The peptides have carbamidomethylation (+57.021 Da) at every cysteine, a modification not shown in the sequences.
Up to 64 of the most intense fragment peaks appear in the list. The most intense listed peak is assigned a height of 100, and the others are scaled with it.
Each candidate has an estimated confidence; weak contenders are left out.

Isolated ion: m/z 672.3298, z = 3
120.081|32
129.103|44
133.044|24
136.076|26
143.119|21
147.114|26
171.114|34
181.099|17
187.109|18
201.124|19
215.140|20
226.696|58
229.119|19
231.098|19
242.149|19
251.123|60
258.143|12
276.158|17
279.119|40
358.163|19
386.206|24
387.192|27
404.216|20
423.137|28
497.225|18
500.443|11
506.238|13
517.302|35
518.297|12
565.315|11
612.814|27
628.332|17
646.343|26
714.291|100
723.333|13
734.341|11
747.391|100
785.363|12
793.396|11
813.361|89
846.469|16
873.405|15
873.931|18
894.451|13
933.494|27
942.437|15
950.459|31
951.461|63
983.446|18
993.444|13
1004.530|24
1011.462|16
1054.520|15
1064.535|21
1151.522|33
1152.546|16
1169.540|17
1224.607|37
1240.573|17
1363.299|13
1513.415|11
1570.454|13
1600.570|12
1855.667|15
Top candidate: LGVCFDVPTASVTEIQEK, carrying a sodium ion in place of a proton (+21.982 Da) at an undetermined site
Estimated confidence: 90%
From protein: Nucleolar RNA helicase 2 (DDX21, Q9NR30); Organism: Homo sapiens
Interpreted peaks:
120.081|32 imm. F
129.103|44 y1-H2O
133.044|24 imm. C(cam)
136.076|26 ?
143.119|21 a2
147.114|26 y1
171.114|34 b2
181.099|17 ?
187.109|18 internal-SV
201.124|19 internal-VT
215.140|20 ?
226.696|58 ?
229.119|19 ?
231.098|19 internal-TE
242.149|19 internal-IQ
251.123|60 ?
258.143|12 y2-H2O
276.158|17 y2
279.119|40 ?
358.163|19 ?
386.206|24 y3-H2O
387.192|27 y3-NH3
404.216|20 y3
423.137|28 ?
497.225|18 ?
500.443|11 ?
506.238|13 ?
517.302|35 y4
518.297|12 ?
565.315|11 ?
612.814|27 ?
628.332|17 y5-H2O
646.343|26 y5
714.291|100 b6
723.333|13 ?
734.341|11 ?
747.391|100 y6
785.363|12 a7
793.396|11 y14++
813.361|89 b7
846.469|16 y7
873.405|15 y15++
873.931|18 ?
894.451|13 ?
933.494|27 y8
942.437|15 ?
950.459|31 ?
951.461|63 y17++
983.446|18 ?
993.444|13 b9-H2O
1004.530|24 y9
1011.462|16 b9
1054.520|15 ?
1064.535|21 ?
1151.522|33 b11-H2O
1152.546|16 ?
1169.540|17 b11
1224.607|37 ?
1240.573|17 ?
1363.299|13 ?
1513.415|11 ?
1570.454|13 ?
1600.570|12 ?
1855.667|15 ?

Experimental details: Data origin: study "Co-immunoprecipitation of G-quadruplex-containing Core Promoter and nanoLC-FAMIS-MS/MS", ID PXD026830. The sample originates from Homo sapiens. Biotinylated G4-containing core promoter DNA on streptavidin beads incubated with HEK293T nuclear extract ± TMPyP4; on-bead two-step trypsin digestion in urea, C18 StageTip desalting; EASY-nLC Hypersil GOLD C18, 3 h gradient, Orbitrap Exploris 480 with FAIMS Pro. The digestion used trypsin. Instrument: Orbitrap Exploris 480, HCD.